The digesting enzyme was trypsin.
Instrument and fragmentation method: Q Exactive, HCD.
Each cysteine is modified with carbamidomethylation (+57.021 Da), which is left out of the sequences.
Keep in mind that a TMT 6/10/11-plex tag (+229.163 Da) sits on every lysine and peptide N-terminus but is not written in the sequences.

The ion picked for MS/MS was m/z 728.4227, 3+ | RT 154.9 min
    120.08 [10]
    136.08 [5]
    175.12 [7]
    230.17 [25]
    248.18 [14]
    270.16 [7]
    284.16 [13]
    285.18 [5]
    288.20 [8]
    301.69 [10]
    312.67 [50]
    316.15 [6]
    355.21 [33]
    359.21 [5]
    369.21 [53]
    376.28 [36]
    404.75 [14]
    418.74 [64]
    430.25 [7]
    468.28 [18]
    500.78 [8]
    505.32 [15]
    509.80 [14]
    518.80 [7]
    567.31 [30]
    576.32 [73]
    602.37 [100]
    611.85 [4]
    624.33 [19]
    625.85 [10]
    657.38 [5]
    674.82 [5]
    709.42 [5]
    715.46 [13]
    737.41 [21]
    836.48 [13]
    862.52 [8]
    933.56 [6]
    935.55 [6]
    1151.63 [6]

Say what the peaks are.
120.08 (imm F), 230.17 (whole tag), 284.16 (b3(2+)), 301.69 (y3(2+)), 312.67 (b4(2+)), 316.15 (int. VTD), 359.21 (b1), 369.21 (b5(2+)), 376.28 (y1), 418.74 (b6(2+)), 430.25 (b2), 468.28 (b7(2+)), 505.32 (y2), 509.80 (b8-18(2+)), 518.80 (b8(2+)), 567.31 (b3), 576.32 (b9(2+)), 602.37 (y3), 624.33 (b4), 625.85 (b10(2+)), 709.42 (a5), 715.46 (y4), 737.41 (b5), 836.48 (b6), 862.52 (y5), 933.56 (y6), 935.55 (b7), 1151.63 (b9)

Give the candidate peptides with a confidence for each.
1) EAHGIVVTDVAFLPEK, probability 0.99

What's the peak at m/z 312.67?
Peak at m/z 312.67, assigned b4(2+): the first 4 residues (EAHG), charge 2+.